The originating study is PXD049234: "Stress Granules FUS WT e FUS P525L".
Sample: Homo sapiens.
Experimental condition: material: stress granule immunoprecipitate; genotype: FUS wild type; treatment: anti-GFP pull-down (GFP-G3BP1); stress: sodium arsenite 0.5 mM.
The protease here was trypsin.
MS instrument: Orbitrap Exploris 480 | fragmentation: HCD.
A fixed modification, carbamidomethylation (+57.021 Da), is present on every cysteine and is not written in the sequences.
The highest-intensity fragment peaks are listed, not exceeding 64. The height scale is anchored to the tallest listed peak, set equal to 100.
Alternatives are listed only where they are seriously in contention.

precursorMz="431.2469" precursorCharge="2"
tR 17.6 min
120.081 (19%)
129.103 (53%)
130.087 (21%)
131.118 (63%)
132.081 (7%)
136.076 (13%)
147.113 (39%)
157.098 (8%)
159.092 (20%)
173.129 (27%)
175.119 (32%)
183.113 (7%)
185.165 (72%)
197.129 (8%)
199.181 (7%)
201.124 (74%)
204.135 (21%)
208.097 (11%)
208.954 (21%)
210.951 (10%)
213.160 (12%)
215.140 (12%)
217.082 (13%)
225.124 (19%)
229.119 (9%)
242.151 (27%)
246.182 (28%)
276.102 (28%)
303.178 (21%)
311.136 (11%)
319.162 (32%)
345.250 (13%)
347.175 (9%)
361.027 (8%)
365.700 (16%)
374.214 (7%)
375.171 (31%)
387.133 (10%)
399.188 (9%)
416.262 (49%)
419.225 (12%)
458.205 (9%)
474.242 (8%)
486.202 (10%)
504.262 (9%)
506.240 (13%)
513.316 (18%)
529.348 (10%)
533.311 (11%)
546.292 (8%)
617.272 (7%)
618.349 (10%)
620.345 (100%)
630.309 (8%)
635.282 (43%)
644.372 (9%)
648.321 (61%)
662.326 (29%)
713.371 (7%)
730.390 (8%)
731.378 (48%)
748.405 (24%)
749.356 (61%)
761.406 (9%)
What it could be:
* LQSGMVVK, confident
Modified residues: none | Theoretical neutral mass: 860.4790 Da | Matched intensity: 33% | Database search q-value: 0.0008 | Protein match: Protein CIP2A (CIP2A, Q8TCG1) | Location: 604-611 | Organism: Homo sapiens | Order not fixed by the main ion series: G4-M5
Annotation: 147.113 (y1), 246.182 (y2), 345.250 (y3), 533.311 (y5), 620.345 (y6), 748.405 (y7), 242.151 (b2), 129.103 (y1-H2O), 130.087 (y1-NH3), 730.390 (y7-H2O), 731.378 (y7-NH3), 365.700 (y7-H2O^2+), 225.124 (b2-NH3), 276.102 (internal-SGM), 375.171 (internal-SGMV)